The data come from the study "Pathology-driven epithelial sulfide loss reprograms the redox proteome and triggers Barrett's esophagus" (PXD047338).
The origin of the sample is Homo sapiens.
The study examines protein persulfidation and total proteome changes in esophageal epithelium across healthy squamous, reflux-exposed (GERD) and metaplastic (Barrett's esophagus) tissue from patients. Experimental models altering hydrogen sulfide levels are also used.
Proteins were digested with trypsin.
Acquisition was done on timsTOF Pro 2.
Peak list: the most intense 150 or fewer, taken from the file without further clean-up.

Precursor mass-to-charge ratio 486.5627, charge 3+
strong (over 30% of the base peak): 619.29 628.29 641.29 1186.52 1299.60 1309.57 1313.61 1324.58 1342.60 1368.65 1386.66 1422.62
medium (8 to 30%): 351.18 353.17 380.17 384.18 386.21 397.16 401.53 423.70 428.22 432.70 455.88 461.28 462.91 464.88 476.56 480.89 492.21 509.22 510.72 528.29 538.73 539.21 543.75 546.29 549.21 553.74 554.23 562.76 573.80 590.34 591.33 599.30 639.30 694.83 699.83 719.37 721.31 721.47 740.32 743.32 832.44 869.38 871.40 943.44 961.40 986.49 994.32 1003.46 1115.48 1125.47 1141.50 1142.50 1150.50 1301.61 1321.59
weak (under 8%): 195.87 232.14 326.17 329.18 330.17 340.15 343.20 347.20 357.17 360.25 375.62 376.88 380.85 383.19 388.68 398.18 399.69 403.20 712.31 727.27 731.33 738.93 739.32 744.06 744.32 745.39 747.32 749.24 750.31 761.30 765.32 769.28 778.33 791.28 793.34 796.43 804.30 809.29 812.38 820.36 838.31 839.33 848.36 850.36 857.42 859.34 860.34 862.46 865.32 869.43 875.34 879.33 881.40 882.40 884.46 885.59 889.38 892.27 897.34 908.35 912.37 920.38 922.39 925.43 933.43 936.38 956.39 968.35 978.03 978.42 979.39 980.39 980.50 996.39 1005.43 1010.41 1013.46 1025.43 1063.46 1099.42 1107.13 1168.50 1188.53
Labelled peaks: 232.14 y2 | 330.17 internal SLE | 343.20 y3-NH3 | 351.18 y6-H2O^2+ | 461.28 y4 | 480.89 p-NH3^3+ | 539.21 b5 | 590.34 y5 | 719.37 y6 | 721.31 b7-H2O | 739.32 b7 | 832.44 y7 | 850.36 b8-H2O | 979.39 b9-H2O | 980.39 b9-H2O isotope | 1168.50 y10-H2O | 1186.52 y10 | 1299.60 y11 | 1368.65 y12-H2O | 1386.66 y12
First choice: ASLENSLEETKGR plus an aluminium ion in place of three protons (+23.958 Da), site not determined
Confidence in the match: fairly high, 90%
Competing matches: none found